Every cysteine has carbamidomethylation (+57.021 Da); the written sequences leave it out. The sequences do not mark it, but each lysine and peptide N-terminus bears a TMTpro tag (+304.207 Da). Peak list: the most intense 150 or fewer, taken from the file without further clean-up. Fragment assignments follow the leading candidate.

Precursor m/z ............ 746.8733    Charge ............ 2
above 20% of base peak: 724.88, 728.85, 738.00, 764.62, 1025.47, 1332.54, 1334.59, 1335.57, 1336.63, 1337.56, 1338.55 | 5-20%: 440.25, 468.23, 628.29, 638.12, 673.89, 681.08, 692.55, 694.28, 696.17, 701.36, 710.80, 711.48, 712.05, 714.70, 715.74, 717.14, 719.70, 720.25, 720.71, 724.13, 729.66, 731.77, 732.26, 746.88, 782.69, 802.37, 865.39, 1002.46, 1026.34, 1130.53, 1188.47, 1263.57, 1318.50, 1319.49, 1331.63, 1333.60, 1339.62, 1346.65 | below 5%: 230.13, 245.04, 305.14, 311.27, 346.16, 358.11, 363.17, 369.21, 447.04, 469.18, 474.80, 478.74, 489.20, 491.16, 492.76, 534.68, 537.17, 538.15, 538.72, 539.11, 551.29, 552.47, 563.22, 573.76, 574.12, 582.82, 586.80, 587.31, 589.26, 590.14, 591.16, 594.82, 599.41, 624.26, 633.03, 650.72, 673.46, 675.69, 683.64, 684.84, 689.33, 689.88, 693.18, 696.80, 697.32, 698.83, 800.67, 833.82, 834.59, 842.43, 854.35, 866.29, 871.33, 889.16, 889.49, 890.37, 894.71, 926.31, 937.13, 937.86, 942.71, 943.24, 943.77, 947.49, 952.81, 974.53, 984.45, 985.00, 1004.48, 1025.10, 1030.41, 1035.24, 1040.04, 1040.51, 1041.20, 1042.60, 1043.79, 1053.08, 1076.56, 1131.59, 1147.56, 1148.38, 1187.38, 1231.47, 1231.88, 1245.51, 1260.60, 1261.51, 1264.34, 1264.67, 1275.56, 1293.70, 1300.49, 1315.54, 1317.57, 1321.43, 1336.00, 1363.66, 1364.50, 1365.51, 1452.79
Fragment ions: y4 (491.16) | y8 (865.39) | y9 (1025.47) | b1 (468.23) | b2 (628.29) | b4 (802.37) | b5 (889.49) | b6 (1002.46) | b7 (1130.53) | b8 (1231.47) | b9 (1318.50) | b5-H2O (871.33) | b6-H2O (984.45) | a1 (440.25) | precursor-H2O²⁺ (738.00) | b1 iso1 (469.18) | y8 iso1 (866.29) | b5 iso1 (890.37) | y9 iso1 (1026.34) | b7 iso1 (1131.59)
Top candidate: YCSSSLQTSR (0.99)
Calculated mass: 1491.7312 Da; Precursor error: +0.5 ppm; Bond coverage: 8 of 9; From protein: 3-ketoacyl-CoA thiolase, Acetyl-CoA acetyltransferase (KY5_3277, A0A291Q9Z2); Location: 89-98

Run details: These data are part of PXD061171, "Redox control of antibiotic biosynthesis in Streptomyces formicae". Organism: Streptomyces formicae. Enzymatic digestion was performed using trypsin. Which instrument and fragmentation? Orbitrap Eclipse and CID. Fragment tolerance: 0.5 m/z.